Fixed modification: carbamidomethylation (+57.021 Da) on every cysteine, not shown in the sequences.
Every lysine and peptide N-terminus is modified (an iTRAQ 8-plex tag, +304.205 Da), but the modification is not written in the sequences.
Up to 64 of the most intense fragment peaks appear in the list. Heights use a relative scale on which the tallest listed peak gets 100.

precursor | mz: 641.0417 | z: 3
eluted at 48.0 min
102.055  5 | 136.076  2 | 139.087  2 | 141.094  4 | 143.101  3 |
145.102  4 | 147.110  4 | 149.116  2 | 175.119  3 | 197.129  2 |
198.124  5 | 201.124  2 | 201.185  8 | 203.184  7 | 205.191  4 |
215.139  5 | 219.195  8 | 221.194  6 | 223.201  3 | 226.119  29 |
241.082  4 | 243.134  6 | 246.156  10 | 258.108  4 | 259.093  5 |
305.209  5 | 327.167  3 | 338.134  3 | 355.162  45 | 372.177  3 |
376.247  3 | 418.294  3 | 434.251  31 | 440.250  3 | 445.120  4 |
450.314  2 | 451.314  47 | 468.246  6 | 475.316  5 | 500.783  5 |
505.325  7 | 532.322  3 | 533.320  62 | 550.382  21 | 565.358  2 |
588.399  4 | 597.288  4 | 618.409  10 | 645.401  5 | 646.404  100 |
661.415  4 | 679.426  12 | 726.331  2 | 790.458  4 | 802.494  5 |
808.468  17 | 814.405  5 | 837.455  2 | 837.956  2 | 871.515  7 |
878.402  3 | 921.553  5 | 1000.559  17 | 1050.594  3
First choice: EVIPQEIEEVK - 99%
Mods: only the fixed ones; Theoretical neutral mass: 1920.1029 Da; Matched intensity: 78%; Bonds covered: 9 of 10; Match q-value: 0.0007
Explained peaks: 451.314 is y(1) | 550.382 is y(2) | 679.426 is y(3) | 808.468 is y(4) | 921.553 is y(5) | 1050.594 is y(6) | 434.251 is b(1) | 533.320 is b(2) | 646.404 is b(3) | 871.515 is b(5) | 1000.559 is b(6) | 661.415 is y(3)-H2O | 790.458 is y(4)-H2O | 505.325 is a(2) | 618.409 is a(3) | 198.124 is int PQ-CO | 215.139 is int EI-CO | 226.119 is int PQ | 241.082 is int EE-H2O | 243.134 is int EI | 258.108 is int QE | 259.093 is int EE | 355.162 is int PQE | 372.177 is int EIE | 468.246 is int IPQE | 597.288 is int PQEIE | 726.331 is int PQEIEE | 102.055 is imm E | 305.209 is intact tag

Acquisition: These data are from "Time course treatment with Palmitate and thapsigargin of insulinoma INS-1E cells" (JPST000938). Material from Rattus rattus was analysed. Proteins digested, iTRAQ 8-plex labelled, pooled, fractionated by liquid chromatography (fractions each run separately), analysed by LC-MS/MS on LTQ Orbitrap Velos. Recorded for this sample: material: INS-1E insulinoma cells; strain: INS-1E. The proteins were cleaved with trypsin. Instrument: LTQ Orbitrap Velos, HCD.